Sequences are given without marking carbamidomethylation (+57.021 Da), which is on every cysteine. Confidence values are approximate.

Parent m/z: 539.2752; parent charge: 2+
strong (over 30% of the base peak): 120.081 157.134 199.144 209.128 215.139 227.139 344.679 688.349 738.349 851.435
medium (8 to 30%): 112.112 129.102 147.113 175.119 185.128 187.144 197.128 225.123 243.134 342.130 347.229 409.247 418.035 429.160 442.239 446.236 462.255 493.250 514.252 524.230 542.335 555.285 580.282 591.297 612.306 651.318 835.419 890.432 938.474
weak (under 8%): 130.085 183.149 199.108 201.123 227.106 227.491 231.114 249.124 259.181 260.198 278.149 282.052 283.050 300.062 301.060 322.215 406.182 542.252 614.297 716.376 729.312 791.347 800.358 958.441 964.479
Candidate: ELFPEDSLK (99%)
PTMs: none | Chemical formula: C49H76N10O17 | Calculated mass: 1076.5390 Da | Precursor error: -2.9 ppm | Observed mass: 1076.536 Da | Residues whose order the peaks leave open: E1-L2
Ions assigned: 688.349 (y_6), 120.081 (imm. F), 215.139 (a_2), 344.679 (y_6^2), 835.419 (y_7), 243.134 (b_2), 147.113 (y_1), 342.130 (int PED), 462.255 (y_4), 591.297 (y_5), 429.160 (int PEDS), 225.123 (b_2-H2O), 347.229 (y_3), 129.102 (y_1-H2O), 260.198 (y_2), 130.085 (y_1-NH3)

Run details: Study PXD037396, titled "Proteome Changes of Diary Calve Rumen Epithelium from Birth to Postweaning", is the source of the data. Origin (species): Bos taurus. Conditions of this sample: strain: Holstein; material: rumen epithelium. Protein cleavage by trypsin. Fragmentation was carried out by HCD, with Q Exactive HF as the instrument.